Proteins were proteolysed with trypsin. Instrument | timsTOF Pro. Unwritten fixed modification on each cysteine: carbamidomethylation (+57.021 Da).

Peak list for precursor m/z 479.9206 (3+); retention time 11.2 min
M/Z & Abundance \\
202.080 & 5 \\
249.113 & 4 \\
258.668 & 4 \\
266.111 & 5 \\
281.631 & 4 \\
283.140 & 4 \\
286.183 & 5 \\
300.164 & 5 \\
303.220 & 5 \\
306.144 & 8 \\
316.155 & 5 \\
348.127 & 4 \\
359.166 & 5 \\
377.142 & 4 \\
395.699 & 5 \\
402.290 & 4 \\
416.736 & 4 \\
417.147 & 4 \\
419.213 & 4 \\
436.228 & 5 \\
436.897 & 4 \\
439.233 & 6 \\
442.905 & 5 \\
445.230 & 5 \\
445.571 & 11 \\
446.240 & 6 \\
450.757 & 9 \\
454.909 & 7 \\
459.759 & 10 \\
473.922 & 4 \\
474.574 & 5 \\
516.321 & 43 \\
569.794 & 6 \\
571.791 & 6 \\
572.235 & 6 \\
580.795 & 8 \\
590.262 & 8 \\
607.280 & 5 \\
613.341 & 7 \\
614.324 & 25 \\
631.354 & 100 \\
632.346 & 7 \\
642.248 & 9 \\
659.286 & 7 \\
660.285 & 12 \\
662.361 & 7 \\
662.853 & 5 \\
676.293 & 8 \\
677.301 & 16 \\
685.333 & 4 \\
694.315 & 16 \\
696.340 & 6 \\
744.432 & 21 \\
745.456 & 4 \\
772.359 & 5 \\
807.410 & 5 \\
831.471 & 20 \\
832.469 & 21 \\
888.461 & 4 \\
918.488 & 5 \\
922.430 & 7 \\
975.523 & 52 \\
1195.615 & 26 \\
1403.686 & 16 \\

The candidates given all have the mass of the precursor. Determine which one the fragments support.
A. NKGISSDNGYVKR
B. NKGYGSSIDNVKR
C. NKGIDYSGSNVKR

Choice B, NKGYGSSIDNVKR. b and y ions matched: 5 for A, 17 for B and 8 for C.

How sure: 0.99
Identified fragments:
- y4^2, 258.668
- b3-NH3, 283.140
- y2-NH3, 286.183
- b3, 300.164
- y3, 402.290
- y8-H2O^2, 450.757
- y8^2, 459.759
- parent-H2O^3, 473.922
- y4, 516.321
- y10^2, 569.794
- b6-NH3, 590.262
- b6, 607.280
- y5-H2O, 613.341
- y5-NH3, 614.324
- y5, 631.354
- y12^2, 662.361
- b7-H2O, 676.293
- b7-NH3, 677.301
- b7, 694.315
- y6, 744.432
- b8, 807.410
- y7, 831.471
- y7+i, 832.469
- y8, 918.488
- b9, 922.430
- y9, 975.523
- y11, 1195.615